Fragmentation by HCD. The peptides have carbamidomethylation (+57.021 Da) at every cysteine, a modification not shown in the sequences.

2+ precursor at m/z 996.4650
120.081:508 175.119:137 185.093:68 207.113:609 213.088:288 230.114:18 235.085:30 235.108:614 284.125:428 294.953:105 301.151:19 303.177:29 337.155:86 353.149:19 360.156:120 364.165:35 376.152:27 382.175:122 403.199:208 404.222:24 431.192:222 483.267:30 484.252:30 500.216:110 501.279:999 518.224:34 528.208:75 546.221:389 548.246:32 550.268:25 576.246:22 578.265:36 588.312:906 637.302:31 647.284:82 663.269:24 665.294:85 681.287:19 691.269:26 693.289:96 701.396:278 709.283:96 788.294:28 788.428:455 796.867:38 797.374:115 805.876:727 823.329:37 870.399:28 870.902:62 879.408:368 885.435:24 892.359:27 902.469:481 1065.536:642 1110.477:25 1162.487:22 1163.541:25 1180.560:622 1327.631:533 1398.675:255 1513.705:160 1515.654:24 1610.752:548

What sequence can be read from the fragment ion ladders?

Precursor record: m/z 996.4650 | charge 2+ | neutral mass 1990.915 Da.

y series (read from the C-terminus; start 19.018, water plus a proton):
y1 175.119: +156.101 = R
y2 303.177: +128.058 = Q
y3 404.222: +101.045 = T
y4 501.279: +97.057 = P
y5 588.312: +87.033 = S
y6 701.396: +113.084 = L/I
y7 788.428: +87.032 = S
y8 902.469: +114.041 = N
y9 1065.536: +163.067 = Y
y10 1180.560: +115.024 = D
y11 1327.631: +147.071 = F
y12 1398.675: +71.044 = A
y13 1513.705: +115.030 = D
y14 1610.752: +97.047 = P
Last y -> MH+ (whole peptide): 381.17 = an unread stretch

Beginning at a proton (1.007), read the b ions from the N-terminus:
b2 235.108: +234.101 = possibly A + Y, or F + S, or H + P (order not shown)
b3 382.175: +147.067 = F
b? 665.294: +283.119 = possibly P + W (order not shown)

These steps get as far as (234.101 Da)FPDAFDYNSLSPTQR, leaving the gaps open. Read L as L or I.

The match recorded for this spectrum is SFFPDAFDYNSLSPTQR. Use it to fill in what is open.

234.101: SF, 234.100 by calculation
Whole peptide: calculated 1990.906 Da, measured 1990.915.

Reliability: confident, 99%
Peak annotations: 120.081 [immonium F], 175.119 [y1], 185.093 [internal-SP], 207.113 [a2], 213.088 [internal-PD], 230.114 [internal-TQ], 235.108 [b2], 284.125 [internal-PDA], 303.177 [y2], 360.156 [internal-FPD], 364.165 [b3-H2O], 382.175 [b3], 404.222 [y3], 431.192 [internal-FPDA], 483.267 [y4-H2O], 484.252 [y4-NH3], 501.279 [y4], 546.221 [internal-PDAFD], 576.246 [b5-H2O], 588.312 [y5], 637.302 [a6], 647.284 [b6-H2O], 665.294 [b6], 701.396 [y6], 709.283 [internal-PDAFDY], 788.428 [y7], 796.867 [y14-H2O^2+], 805.876 [y14^2+], 870.399 [y15-H2O^2+], 870.902 [y15-NH3^2+], 879.408 [y15^2+], 885.435 [y8-NH3], 902.469 [y8], 1065.536 [y9], 1163.541 [y10-NH3], 1180.560 [y10], 1327.631 [y11], 1398.675 [y12], 1513.705 [y13], 1610.752 [y14]